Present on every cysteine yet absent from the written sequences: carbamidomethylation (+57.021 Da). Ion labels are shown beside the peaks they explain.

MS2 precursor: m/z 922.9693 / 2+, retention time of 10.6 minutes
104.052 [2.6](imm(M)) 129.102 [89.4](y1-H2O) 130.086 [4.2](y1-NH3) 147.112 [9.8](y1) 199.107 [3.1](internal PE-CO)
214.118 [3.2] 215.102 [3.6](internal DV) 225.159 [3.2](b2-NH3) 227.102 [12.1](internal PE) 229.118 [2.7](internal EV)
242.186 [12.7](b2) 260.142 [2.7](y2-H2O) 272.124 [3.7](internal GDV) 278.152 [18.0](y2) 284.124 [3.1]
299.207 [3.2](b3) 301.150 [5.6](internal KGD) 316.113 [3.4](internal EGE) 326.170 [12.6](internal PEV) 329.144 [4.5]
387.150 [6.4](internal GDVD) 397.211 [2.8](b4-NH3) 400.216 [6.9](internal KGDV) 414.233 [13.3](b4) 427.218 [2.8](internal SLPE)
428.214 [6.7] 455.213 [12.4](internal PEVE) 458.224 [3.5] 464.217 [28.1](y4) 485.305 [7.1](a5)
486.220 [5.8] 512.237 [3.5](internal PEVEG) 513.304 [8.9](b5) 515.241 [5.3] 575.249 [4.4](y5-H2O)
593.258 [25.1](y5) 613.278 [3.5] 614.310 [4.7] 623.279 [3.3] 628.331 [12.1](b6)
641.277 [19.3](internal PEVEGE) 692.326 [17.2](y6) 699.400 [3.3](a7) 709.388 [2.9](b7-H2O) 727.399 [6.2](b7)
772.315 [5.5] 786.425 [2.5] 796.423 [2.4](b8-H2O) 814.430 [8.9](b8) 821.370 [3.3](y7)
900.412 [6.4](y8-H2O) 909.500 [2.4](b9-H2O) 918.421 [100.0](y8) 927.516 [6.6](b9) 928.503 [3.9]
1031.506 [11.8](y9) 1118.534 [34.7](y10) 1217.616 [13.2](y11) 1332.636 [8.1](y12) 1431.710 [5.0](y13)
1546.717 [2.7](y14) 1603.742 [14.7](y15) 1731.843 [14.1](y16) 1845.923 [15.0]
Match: LKGDVDVSLPEVEGEMK
Confidence in the match: 99%
PTMs: none; Formula: C79H133N19O29S; Precursor mass error: +0.2 ppm; Matched intensity: 90%; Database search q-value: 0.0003; Order taken from the database: G14-E15

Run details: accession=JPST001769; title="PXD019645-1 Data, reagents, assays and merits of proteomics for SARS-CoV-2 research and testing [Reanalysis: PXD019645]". The peptides come from proteins digested with trypsin. Data were collected on Orbitrap Fusion Lumos.